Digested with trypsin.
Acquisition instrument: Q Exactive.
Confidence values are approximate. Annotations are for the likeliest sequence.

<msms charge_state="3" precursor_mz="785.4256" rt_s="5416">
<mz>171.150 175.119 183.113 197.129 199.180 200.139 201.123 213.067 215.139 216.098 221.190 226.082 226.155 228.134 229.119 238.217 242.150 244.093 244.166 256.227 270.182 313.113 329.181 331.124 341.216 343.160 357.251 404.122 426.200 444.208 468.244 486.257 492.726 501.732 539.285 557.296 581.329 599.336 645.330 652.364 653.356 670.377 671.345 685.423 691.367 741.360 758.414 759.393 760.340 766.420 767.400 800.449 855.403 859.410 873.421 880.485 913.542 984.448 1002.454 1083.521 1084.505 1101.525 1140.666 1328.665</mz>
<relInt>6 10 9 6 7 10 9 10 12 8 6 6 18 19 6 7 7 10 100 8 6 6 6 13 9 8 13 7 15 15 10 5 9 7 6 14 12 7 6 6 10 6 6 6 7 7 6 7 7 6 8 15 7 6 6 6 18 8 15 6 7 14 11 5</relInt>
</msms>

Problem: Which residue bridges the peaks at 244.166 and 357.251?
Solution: The gap amounts to 113.085; the matching residue is leucine or isoleucine (L/I) at residue mass 113.084.

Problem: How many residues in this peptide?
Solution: 20 amino acid residues.

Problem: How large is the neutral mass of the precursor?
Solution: 2353.255 Da, i.e. (m/z − 1.00728) × 3.

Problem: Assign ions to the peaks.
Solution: 244.166 = y2 +PK | 357.251 = y3 +I | 685.423 = y6 +NTL | 800.449 = y7 +D | 913.542 = y8 +L | 1140.666 = y10 +NL | 486.257 = b4 | 599.336 = b5 +I | 873.421 = b7 +C(cam)N | 1002.454 = b8 +E | 501.732 = b8++ | 1101.525 = b9 +V | 1328.665 = b11 +LN | 226.155 = y2-H2O | 468.244 = b4-H2O | 581.329 = b5-H2O | 741.360 = b6-H2O | 855.403 = b7-H2O | 984.448 = b8-H2O | 492.726 = b8-H2O++ | 1083.521 = b9-H2O | 1084.505 = b9-NH3 | 215.139 = a2 | 200.139 = int(LN-CO) | 201.123 = int(DI-CO) | 216.098 = int(NT) | 226.082 = int(NE-H2O) | 228.134 = int(LN) | 229.119 = int(DI) | 244.093 = int(NE) | 313.113 = int(DNT-H2O) | 329.181 = int(NTL) | 331.124 = int(DNT) | 341.216 = int(LNL) | 343.160 = int(NEV) | 404.122 = int(C(cam)NE) | 444.208 = int(LDNT)

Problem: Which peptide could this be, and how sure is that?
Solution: ELKDIC(cam)NEVLNLLDNTLIPK (confidence 0.99)

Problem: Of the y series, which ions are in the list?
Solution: y2, y3, y6, y7, y8 and y10.

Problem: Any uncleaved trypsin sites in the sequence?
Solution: The peptide has 1, after K3.